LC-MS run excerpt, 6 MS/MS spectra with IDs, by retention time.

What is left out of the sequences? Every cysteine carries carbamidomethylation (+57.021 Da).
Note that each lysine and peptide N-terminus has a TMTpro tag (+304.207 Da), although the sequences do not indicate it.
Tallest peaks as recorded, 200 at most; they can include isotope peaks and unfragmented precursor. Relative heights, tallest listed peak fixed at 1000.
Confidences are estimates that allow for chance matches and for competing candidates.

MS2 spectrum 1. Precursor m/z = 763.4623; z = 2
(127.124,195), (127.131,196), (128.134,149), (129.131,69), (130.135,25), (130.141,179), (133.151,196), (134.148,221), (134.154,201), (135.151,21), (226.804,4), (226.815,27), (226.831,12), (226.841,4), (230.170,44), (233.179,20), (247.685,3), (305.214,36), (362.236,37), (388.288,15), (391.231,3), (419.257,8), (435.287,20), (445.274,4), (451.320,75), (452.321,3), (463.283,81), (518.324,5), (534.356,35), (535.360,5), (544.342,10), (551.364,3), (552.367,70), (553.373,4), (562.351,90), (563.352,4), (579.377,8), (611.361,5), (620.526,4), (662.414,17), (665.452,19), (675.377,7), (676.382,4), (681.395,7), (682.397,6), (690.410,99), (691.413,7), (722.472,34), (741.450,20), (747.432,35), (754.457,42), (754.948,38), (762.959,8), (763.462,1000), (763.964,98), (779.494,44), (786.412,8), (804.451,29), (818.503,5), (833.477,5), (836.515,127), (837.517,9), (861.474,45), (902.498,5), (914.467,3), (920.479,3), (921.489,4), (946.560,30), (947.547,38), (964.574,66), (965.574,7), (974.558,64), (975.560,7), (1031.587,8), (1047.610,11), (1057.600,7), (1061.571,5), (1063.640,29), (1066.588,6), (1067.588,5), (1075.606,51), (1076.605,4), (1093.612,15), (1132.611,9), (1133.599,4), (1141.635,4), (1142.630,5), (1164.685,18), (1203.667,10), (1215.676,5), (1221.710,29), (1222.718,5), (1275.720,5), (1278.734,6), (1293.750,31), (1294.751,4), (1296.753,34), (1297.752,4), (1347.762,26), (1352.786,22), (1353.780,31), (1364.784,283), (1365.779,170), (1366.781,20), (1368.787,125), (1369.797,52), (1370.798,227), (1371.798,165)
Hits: {"GTVQGGGLTK": 0.99}
Modified residues: only the fixed ones
Calculated mass: 1524.9121 Da
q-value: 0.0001
Measured neutral mass: 1524.910 Da
Identified fragments: y1 451.320, y2 552.367, y3 665.452, y4 722.472, y5 779.494, y6 836.515, y7 964.574, y8 1063.640, y9 1164.685, b1 362.236, b2 463.283, b3 562.351, b4 690.410, b5 747.432, b6 804.451, b7 861.474, b8 974.558, b9 1075.606, y6-H2O 818.503, y7-H2O 946.560, y7-NH3 947.547, b2-H2O 445.274, b3-H2O 544.342, b9-H2O 1057.600, a2 435.287, a3 534.356, a4 662.414, a7 833.477, a9 1047.610, parent-H2O++ 754.457, parent-NH3++ 754.948, parent++ 763.462, intact tag 305.214, reporter ion 127.124, reporter ion 127.131, reporter ion 128.134, reporter ion 129.131, reporter ion 130.135, reporter ion 130.141, reporter ion 133.151, reporter ion 134.148, reporter ion 134.154, reporter ion 135.151, y1 isotope 452.321, a3 isotope 535.360, y2 isotope 553.373, b3 isotope 563.352, b4 isotope 691.413, parent++ isotope 763.964, y6 isotope 837.517, y7 isotope 965.574, b8 isotope 975.560, b9 isotope 1076.605

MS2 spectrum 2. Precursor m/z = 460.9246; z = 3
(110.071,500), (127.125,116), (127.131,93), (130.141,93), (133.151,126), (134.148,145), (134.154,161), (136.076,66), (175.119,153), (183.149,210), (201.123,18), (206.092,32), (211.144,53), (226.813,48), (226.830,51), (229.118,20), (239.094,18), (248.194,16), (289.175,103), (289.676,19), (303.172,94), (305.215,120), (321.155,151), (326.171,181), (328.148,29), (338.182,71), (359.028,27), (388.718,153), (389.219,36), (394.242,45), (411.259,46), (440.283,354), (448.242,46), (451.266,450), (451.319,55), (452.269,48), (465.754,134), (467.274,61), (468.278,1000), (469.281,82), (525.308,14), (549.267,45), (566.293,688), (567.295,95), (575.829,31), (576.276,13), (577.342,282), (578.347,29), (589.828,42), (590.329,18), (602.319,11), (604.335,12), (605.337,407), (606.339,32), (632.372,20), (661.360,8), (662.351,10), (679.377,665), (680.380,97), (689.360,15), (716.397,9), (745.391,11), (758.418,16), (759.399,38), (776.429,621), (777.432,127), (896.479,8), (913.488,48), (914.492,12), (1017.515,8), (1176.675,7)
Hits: {"YHPLDIYR": 0.99}
Modified residues: only the fixed ones
Calculated mass: 1379.7522 Da
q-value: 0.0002
Measured neutral mass: 1379.752 Da
Identified fragments: y1 175.119, y2 338.182, y3 451.266, y4 566.293, y5 679.377, y6 776.429, y6++ 388.718, y7 913.488, b1 468.278, b2 605.337, b2++ 303.172, b5++ 465.754, y2-NH3 321.155, y4-NH3 549.267, y5-H2O 661.360, y5-NH3 662.351, y6-H2O 758.418, y6-NH3 759.399, y7-H2O++ 448.242, a1 440.283, a2 577.342, internal PL-CO 183.149, internal LD-CO 201.123, internal PL 211.144, internal LD 229.118, internal PLD 326.171, internal PLDIY 602.319, immonium H 110.071, immonium Y 136.076, intact tag 305.215, reporter ion 127.125, reporter ion 127.131, reporter ion 130.141, reporter ion 133.151, reporter ion 134.148, reporter ion 134.154, y6++ isotope 389.219, y3 isotope 452.269, b1 isotope 469.281, y4 isotope 567.295, a2 isotope 578.347, b2 isotope 606.339, y5 isotope 680.380, y6 isotope 777.432, y7 isotope 914.492

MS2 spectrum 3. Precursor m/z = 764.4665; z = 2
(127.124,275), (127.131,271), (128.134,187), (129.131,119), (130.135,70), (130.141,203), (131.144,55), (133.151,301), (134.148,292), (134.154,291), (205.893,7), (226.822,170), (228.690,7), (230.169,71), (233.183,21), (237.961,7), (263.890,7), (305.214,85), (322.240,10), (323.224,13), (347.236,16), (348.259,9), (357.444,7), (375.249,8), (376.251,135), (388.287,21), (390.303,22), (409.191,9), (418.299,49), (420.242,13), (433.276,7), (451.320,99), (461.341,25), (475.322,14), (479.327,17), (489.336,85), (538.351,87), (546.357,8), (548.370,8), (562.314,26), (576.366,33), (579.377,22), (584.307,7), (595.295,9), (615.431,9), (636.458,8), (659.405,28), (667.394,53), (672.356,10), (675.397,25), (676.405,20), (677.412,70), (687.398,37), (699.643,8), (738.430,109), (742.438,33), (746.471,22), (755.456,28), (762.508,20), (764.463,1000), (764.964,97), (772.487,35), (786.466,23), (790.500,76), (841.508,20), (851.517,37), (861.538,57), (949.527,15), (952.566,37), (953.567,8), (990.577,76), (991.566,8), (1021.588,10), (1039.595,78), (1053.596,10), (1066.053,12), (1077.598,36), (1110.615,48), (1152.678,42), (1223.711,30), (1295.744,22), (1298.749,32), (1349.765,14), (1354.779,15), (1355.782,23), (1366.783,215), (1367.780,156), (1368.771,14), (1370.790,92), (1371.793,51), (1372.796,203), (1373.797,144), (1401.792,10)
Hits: {"AISTIAESK": 0.99}
Modified residues: only the fixed ones
Calculated mass: 1526.9165 Da
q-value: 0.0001
Measured neutral mass: 1526.918 Da
Identified fragments: y1 451.320, y2 538.351, y3 667.394, y4 738.430, y5 851.517, y6 952.566, y7 1039.595, y8 1152.678, b1 376.251, b2 489.336, b3 576.366, b4 677.412, b5 790.500, b6 861.538, b7 990.577, y7-H2O 1021.588, b4-H2O 659.405, b5-H2O 772.487, a1 348.259, a2 461.341, a3 548.370, a5 762.508, parent-H2O++ 755.456, parent++ 764.463, intact tag 305.214, reporter ion 127.124, reporter ion 127.131, reporter ion 128.134, reporter ion 129.131, reporter ion 130.135, reporter ion 130.141, reporter ion 131.144, reporter ion 133.151, reporter ion 134.148, reporter ion 134.154, parent++ isotope 764.964, y6 isotope 953.567

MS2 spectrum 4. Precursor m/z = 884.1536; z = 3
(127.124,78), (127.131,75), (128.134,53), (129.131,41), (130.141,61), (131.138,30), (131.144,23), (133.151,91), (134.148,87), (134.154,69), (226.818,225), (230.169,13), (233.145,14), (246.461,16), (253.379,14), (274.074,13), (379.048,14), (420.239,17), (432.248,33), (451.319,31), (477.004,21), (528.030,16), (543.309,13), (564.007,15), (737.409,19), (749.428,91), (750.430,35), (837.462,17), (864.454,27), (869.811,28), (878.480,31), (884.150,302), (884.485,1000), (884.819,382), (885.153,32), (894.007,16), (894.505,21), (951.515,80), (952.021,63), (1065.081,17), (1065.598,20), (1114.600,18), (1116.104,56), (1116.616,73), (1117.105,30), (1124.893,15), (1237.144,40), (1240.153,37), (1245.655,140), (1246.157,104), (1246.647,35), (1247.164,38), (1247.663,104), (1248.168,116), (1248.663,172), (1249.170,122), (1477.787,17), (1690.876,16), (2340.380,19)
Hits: {"DSSLRVPNGVSGTVIDVQVFTR": 0.90}
Modified residues: only the fixed ones
Calculated mass: 2649.4411 Da
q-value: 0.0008
Measured neutral mass: 2649.439 Da
Identified fragments: y6 749.428, y7 864.454, y14 1477.787, y21++ 1116.104, b1 420.239, b5++ 432.248, b12++ 737.409, b14++ 837.462, b15++ 894.007, b16++ 951.515, b18++ 1065.081, b19++ 1114.600, parent-NH3+++ 878.480, parent+++ 884.150, reporter ion 127.124, reporter ion 127.131, reporter ion 128.134, reporter ion 129.131, reporter ion 130.141, reporter ion 131.138, reporter ion 131.144, reporter ion 133.151, reporter ion 134.148, reporter ion 134.154, y6 isotope 750.430, b15++ isotope 894.505, b16++ isotope 952.021

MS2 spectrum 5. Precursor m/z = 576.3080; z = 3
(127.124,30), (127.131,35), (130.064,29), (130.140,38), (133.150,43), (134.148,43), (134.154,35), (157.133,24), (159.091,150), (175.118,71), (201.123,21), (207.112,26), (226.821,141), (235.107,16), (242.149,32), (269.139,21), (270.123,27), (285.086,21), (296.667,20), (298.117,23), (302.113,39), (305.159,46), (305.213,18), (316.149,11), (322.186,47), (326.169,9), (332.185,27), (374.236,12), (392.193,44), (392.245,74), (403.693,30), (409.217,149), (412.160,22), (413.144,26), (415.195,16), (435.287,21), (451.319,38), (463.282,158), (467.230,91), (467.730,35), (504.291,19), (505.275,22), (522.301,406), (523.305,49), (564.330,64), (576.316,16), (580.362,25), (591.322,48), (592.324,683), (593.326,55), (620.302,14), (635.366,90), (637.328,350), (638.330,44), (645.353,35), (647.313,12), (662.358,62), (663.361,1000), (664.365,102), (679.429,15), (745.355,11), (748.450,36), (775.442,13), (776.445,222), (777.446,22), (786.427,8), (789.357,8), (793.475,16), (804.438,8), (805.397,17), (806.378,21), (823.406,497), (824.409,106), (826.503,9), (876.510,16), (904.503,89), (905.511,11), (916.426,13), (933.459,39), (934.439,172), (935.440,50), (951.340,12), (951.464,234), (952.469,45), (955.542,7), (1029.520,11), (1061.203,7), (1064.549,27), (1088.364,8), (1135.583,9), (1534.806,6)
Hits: {"SAEALQWDLSFR": 0.99}
Modified residues: only the fixed ones
Calculated mass: 1725.9011 Da
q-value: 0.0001
Measured neutral mass: 1725.902 Da
Identified fragments: y1 175.118, y2 322.186, y3 409.217, y4 522.301, y5 637.328, y6 823.406, y7 951.464, y8 1064.549, y9 1135.583, b1 392.245, b2 463.282, b3 592.324, b4 663.361, b5 776.445, b6 904.503, y2-NH3 305.159, y3-NH3 392.193, y4-H2O 504.291, y4-NH3 505.275, y5-NH3 620.302, y6-H2O 805.397, y6-NH3 806.378, y6-NH3++ 403.693, y7-H2O 933.459, y7-NH3 934.439, y7-H2O++ 467.230, b4-H2O 645.353, a2 435.287, a3 564.330, a4 635.366, a5 748.450, a6 876.510, internal LS 201.123, internal SF-CO 207.112, internal SF 235.107, internal LQ 242.149, internal WD 302.113, internal DLS 316.149, internal WDL 415.195, immonium W 159.091, intact tag 305.213, reporter ion 127.124, reporter ion 127.131, reporter ion 130.140, reporter ion 133.150, reporter ion 134.148, reporter ion 134.154, y7-H2O++ isotope 467.730, y4 isotope 523.305, b3 isotope 593.326, y5 isotope 638.330, b4 isotope 664.365, b5 isotope 777.446, y6 isotope 824.409, b6 isotope 905.511, y7-NH3 isotope 935.440, y7 isotope 952.469

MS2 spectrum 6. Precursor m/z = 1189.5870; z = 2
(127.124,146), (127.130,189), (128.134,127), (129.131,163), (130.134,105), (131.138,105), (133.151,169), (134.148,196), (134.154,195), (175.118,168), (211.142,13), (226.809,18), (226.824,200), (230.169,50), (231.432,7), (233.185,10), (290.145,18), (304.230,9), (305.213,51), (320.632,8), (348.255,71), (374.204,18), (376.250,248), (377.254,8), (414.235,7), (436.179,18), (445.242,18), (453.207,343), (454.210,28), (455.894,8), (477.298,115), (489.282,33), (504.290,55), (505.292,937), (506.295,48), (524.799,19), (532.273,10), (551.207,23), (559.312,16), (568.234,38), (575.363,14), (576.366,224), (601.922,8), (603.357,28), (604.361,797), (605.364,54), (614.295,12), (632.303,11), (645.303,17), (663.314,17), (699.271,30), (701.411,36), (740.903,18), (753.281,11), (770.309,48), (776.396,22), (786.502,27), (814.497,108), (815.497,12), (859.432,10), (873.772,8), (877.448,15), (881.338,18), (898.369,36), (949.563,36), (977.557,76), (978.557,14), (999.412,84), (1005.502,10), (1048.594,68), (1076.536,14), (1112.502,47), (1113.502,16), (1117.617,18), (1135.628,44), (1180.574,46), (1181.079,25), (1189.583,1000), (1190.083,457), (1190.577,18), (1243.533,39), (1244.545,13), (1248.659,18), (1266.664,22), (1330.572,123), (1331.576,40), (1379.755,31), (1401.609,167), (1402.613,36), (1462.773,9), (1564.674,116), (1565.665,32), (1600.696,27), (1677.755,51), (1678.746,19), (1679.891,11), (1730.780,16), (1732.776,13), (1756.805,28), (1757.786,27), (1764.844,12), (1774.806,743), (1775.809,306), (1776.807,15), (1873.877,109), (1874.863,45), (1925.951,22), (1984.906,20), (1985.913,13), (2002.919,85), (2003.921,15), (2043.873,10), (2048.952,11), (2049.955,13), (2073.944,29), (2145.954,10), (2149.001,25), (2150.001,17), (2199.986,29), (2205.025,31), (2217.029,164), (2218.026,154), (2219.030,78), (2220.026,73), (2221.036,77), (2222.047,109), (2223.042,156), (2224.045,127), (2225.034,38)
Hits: {"AEVPLYASMLTQAMDYDR": 0.99}
Modified residues: only the fixed ones
Calculated mass: 2377.1619 Da
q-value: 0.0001
Measured neutral mass: 2377.159 Da
Identified fragments: y1 175.118, y2 290.145, y3 453.207, y4 568.234, y5 699.271, y6 770.309, y7 898.369, y8 999.412, y9 1112.502, y10 1243.533, y11 1330.572, y12 1401.609, y13 1564.674, y14 1677.755, y15 1774.806, y16 1873.877, y17 2002.919, b1 376.250, b2 505.292, b3 604.361, b4 701.411, b5 814.497, b6 977.557, b7 1048.594, b8 1135.628, b9 1266.664, b10 1379.755, b13 1679.891, b15 1925.951, y3-NH3 436.179, y4-NH3 551.207, y6-NH3 753.281, y7-NH3 881.338, y15-H2O 1756.805, y15-NH3 1757.786, y17-H2O 1984.906, b8-H2O 1117.617, b9-H2O 1248.659, a1 348.255, a2 477.298, a3 576.366, a5 786.502, a6 949.563, parent-H2O++ 1180.574, parent++ 1189.583, internal PL 211.142, internal PLY 374.204, internal LTQA 414.235, internal PLYA 445.242, internal PLYAS 532.273, internal PLYASM 663.314, intact tag 305.213, reporter ion 127.124, reporter ion 127.130, reporter ion 128.134, reporter ion 129.131, reporter ion 130.134, reporter ion 131.138, reporter ion 133.151, reporter ion 134.148, reporter ion 134.154, b1 isotope 377.254, y3 isotope 454.210, b2 isotope 506.295, b3 isotope 605.364, b5 isotope 815.497, b6 isotope 978.557, y9 isotope 1113.502, parent-H2O++ isotope 1181.079, parent++ isotope 1190.083, parent++ 2nd isotope 1190.577, y10 isotope 1244.545, y11 isotope 1331.576, y12 isotope 1402.613, y13 isotope 1565.665, y14 isotope 1678.746, y15 isotope 1775.809, y15 2nd isotope 1776.807, y17-H2O isotope 1985.913, y17 isotope 2003.921

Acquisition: Enzymatic digestion was performed using trypsin. Mass spectrometer: Orbitrap Fusion Lumos.